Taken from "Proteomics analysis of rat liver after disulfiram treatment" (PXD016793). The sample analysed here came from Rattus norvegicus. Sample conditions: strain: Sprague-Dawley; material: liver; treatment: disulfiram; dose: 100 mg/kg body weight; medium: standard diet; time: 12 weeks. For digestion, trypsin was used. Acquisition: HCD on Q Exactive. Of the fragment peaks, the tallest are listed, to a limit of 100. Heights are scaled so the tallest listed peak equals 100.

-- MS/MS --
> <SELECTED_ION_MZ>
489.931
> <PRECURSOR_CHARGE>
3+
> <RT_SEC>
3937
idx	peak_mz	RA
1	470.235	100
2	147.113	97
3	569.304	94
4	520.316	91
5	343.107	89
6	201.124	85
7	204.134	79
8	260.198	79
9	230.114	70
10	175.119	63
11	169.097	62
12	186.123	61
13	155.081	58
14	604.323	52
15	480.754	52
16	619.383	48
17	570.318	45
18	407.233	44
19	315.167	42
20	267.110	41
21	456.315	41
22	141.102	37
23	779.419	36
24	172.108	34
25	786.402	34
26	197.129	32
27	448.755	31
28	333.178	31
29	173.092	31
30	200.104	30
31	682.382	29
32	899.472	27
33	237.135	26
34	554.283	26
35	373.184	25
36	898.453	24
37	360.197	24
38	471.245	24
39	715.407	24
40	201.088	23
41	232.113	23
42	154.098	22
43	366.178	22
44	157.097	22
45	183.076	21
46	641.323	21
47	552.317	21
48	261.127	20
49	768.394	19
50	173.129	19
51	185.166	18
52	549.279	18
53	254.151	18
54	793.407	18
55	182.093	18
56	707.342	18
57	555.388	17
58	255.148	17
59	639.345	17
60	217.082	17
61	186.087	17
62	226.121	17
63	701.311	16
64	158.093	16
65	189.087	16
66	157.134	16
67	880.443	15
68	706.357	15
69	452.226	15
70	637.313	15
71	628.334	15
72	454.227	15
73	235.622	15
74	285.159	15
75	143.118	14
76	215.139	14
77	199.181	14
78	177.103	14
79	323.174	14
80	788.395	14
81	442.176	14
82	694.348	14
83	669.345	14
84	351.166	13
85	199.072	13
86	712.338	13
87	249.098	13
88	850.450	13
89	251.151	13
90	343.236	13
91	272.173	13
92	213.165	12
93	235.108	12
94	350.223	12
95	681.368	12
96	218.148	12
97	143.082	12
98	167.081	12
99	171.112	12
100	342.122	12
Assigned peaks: 147.113 is y(1) +K; 204.134 is y(2) +G; 333.178 is y(3) +E; 470.235 is y(4) +H; 235.622 is y(4)++; 569.304 is y(5) +V; 285.159 is y(5)++; 682.382 is y(6) +I; 898.453 is y(8) +SE; 570.318 is b(5); 786.402 is b(7) +SE; 899.472 is b(8) +I; 186.123 is y(2)-H2O; 315.167 is y(3)-H2O; 452.226 is y(4)-H2O; 793.407 is y(7)-H2O; 880.443 is y(8)-H2O; 454.227 is b(4)-NH3; 552.317 is b(5)-H2O; 639.345 is b(6)-H2O; 768.394 is b(7)-H2O; 201.124 is a(2); 366.178 is int(VHE)
Best hit: DIK[+57.0215]GVSEIVHEGK
Match probability: 0.55
Not ruled out: [+57.0215]-DIKGVSEIVHEGK (0.15)
The peaks do not settle the modification site.
Neutral mass: 1466.771 Da